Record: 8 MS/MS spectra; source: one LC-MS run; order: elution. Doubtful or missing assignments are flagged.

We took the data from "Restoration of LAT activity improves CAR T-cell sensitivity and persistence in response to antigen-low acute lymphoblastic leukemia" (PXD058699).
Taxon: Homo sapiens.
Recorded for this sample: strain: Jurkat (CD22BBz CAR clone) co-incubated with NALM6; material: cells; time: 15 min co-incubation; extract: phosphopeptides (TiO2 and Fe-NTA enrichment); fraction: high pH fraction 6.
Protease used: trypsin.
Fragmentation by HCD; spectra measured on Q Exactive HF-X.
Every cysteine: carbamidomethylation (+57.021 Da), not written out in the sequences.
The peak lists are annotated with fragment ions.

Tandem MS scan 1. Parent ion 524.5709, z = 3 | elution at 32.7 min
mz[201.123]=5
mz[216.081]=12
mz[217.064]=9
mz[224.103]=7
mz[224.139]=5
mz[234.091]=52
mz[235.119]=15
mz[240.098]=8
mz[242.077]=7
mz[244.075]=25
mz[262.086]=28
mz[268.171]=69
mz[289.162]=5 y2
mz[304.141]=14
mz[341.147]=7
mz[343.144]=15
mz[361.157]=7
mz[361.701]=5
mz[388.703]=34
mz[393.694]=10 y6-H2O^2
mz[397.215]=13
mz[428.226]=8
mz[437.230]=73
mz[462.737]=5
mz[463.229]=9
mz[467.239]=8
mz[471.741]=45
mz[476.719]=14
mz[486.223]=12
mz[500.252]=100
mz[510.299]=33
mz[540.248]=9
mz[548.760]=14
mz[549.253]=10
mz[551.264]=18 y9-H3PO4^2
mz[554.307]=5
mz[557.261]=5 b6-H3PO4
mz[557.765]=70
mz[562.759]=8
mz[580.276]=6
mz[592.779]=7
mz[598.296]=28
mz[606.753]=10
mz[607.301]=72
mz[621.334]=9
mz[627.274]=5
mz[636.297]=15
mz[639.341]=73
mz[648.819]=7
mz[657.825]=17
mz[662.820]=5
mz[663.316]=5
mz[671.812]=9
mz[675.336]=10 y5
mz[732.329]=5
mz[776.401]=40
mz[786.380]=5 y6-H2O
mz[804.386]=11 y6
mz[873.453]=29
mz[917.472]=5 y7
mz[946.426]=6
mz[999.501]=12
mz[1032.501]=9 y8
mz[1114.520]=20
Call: LASTS[Phospho]DIEEKENR 0.80 / LAS[Phospho]TSDIEEKENR 0.10 / something else 0.10

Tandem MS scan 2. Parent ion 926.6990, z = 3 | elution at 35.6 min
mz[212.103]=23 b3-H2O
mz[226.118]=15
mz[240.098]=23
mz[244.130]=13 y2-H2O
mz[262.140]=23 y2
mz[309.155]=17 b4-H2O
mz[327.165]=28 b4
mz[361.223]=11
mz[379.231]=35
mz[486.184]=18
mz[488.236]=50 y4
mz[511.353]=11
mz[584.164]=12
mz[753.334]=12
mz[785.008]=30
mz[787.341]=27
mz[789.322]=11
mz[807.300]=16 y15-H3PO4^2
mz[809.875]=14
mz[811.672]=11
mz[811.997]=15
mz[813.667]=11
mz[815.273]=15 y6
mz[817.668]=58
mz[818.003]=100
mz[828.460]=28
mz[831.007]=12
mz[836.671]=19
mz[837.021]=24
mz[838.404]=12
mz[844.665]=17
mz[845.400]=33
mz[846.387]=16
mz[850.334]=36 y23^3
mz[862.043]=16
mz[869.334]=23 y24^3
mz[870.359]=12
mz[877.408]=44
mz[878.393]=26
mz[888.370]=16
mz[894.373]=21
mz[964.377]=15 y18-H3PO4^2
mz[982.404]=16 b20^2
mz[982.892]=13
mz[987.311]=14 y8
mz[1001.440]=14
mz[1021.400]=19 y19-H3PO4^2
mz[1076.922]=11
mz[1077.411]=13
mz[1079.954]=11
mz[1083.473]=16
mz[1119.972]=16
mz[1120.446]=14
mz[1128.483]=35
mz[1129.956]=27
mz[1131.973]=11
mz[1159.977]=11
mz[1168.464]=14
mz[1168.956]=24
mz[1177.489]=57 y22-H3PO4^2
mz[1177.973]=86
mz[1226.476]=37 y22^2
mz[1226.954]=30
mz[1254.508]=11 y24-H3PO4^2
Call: ATGPPSQNSNIGTGRGS[Phospho]EGDCS[Phospho]PEDK 0.70 / ATGPPSQNSNIGT[Phospho]GRGSEGDCS[Phospho]PEDK 0.20

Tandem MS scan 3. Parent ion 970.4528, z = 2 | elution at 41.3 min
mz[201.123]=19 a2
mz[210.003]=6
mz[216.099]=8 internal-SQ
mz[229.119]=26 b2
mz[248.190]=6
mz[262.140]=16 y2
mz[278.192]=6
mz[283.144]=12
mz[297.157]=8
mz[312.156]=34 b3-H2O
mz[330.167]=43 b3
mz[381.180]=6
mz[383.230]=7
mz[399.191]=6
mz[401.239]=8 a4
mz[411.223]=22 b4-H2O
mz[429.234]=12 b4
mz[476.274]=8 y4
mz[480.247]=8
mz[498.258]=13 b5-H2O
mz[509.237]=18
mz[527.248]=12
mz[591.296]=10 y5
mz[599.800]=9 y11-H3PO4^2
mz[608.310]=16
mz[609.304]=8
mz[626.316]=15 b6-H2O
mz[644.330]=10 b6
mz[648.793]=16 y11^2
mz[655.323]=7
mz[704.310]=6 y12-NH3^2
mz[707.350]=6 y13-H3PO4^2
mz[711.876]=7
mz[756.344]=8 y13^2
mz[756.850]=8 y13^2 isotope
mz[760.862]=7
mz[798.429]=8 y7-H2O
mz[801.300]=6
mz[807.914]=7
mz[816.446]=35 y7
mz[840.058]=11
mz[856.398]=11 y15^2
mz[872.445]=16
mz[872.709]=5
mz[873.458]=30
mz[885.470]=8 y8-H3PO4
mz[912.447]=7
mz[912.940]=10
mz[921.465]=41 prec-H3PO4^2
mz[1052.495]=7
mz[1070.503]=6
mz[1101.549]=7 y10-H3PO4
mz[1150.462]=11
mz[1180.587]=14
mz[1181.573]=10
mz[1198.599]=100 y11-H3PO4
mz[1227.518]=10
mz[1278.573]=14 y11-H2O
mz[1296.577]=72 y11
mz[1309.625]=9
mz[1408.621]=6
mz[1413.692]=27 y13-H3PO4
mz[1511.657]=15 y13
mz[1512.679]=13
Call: VETVSQPSES[Phospho]PKDTIDK 0.95

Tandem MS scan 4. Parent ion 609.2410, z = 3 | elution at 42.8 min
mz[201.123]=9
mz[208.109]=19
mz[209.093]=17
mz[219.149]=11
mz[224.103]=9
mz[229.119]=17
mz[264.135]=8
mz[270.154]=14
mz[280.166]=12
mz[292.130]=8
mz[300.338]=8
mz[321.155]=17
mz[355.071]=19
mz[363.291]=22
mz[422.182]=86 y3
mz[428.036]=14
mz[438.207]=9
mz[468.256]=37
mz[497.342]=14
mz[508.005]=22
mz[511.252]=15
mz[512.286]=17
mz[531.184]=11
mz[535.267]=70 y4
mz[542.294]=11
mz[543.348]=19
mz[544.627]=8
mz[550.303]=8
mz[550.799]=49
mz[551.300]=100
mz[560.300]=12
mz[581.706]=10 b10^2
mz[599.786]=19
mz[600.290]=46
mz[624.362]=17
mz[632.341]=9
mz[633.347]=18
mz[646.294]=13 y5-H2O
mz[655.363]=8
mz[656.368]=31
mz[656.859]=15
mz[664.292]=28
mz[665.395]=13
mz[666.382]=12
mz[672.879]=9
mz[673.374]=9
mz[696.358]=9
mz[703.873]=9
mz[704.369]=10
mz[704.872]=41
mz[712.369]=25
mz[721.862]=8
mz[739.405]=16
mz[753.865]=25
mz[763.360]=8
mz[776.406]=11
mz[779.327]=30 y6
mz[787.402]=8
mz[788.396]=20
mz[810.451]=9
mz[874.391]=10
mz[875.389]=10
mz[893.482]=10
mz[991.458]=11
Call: T[Phospho]PSLHDSDNDELSCR 0.45 / TPSLHDS[Phospho]DNDELSCR 0.25 / TPS[Phospho]LHDSDNDELSCR 0.20

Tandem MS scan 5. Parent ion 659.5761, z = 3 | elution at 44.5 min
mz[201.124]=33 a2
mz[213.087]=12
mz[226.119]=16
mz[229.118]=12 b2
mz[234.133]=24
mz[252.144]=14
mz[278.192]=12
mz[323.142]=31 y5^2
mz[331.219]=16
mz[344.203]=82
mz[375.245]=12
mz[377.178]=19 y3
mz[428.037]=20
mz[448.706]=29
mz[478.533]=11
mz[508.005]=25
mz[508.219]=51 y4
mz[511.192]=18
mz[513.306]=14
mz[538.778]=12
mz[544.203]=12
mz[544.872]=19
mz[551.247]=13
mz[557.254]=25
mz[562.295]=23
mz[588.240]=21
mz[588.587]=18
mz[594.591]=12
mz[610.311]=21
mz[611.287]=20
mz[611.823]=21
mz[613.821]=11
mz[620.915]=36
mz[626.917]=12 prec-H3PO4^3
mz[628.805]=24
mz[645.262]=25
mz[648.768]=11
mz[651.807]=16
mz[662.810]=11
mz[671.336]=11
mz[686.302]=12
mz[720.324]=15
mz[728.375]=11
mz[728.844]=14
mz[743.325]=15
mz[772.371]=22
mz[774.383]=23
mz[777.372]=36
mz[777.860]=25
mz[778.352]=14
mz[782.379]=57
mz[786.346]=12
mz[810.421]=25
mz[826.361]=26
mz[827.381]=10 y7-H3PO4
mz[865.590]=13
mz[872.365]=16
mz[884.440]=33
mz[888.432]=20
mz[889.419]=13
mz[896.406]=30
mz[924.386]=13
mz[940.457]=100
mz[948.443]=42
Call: DLTHSDSES[Phospho]S[Phospho]LHMSDR 0.30 / DLTHS[Phospho]DSESS[Phospho]LHMSDR 0.20 / DLTHSDS[Phospho]ESS[Phospho]LHMSDR 0.10 / DLT[Phospho]HSDSESS[Phospho]LHMSDR 0.05 / something else 0.35

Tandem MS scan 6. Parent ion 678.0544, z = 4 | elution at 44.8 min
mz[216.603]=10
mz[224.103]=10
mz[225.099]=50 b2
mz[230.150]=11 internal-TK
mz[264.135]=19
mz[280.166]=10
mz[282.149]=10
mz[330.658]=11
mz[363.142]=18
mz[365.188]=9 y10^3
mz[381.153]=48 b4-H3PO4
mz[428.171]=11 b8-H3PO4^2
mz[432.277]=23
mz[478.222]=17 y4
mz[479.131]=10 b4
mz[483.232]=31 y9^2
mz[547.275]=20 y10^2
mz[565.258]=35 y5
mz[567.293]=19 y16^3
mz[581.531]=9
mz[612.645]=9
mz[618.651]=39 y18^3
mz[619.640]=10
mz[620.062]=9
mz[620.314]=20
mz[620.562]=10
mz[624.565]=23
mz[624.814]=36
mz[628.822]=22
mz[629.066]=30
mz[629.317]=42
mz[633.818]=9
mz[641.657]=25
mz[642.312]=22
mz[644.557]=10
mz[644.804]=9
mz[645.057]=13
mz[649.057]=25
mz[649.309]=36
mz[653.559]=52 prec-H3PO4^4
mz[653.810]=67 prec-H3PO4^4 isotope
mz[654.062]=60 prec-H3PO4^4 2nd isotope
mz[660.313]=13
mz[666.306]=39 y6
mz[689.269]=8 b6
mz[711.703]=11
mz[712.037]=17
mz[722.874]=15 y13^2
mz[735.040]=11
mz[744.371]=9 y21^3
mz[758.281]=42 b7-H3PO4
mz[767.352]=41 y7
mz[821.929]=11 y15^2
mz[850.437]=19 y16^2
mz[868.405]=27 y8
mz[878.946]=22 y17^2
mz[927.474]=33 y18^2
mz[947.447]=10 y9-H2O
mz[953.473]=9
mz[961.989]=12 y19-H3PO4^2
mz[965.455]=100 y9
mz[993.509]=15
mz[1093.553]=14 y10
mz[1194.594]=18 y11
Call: HSSS[Phospho]PLS[Phospho]PGGPTHLTKPTTTSSSER 0.75 / HSS[Phospho]SPLS[Phospho]PGGPTHLTKPTTTSSSER 0.25

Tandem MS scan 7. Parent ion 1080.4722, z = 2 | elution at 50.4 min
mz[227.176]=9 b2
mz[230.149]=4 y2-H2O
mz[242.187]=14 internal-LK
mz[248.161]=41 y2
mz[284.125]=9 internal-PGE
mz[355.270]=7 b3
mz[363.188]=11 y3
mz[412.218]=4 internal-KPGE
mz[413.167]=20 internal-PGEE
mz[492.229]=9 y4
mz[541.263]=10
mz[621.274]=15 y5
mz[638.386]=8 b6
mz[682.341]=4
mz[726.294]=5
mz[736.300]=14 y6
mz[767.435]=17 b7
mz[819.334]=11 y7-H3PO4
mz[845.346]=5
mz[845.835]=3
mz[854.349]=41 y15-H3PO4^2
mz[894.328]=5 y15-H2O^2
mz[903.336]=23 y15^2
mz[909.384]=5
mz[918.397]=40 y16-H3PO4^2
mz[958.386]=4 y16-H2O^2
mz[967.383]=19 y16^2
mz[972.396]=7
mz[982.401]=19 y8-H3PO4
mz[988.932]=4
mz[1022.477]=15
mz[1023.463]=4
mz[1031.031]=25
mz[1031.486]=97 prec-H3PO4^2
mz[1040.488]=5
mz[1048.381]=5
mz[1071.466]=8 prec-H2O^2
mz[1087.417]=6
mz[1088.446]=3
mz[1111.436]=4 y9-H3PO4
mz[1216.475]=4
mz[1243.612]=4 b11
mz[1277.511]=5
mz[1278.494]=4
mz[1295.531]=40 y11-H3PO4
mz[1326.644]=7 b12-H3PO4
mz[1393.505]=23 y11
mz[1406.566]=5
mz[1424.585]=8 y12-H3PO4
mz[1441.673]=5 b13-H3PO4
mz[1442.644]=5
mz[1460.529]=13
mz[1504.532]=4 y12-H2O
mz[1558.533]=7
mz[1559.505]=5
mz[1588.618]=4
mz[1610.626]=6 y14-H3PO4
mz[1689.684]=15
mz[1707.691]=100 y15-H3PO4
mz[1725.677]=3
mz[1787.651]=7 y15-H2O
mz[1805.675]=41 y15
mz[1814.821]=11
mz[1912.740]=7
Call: LLKPGEEPSEYT[Phospho]DEEDTK 0.98

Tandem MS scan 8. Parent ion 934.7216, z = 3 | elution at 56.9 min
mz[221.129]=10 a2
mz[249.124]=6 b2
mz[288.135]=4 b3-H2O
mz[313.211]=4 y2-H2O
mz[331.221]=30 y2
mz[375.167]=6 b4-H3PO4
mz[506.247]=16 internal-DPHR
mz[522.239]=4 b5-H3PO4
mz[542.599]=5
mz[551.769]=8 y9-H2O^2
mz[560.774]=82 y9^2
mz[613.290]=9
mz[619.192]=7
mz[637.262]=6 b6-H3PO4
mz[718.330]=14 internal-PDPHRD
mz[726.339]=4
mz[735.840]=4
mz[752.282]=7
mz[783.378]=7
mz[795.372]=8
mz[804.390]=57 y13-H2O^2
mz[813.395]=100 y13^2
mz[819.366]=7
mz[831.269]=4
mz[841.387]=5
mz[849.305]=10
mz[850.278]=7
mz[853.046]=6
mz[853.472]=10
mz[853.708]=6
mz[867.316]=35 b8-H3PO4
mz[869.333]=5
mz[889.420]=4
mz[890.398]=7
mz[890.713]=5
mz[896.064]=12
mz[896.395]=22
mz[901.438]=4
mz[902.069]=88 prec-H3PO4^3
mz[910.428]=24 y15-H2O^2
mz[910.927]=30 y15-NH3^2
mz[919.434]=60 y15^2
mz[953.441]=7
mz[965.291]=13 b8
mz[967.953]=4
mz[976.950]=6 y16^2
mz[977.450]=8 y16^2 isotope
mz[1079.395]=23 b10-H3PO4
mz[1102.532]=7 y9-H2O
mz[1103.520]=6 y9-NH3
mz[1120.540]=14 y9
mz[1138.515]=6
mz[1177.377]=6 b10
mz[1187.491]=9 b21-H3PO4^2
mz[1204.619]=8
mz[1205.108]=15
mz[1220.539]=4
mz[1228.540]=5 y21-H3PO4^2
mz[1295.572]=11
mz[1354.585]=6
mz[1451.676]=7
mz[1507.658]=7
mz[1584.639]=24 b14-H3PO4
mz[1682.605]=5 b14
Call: FTGS[Phospho]FDDDPDPHRDPYGEEVDRR 0.90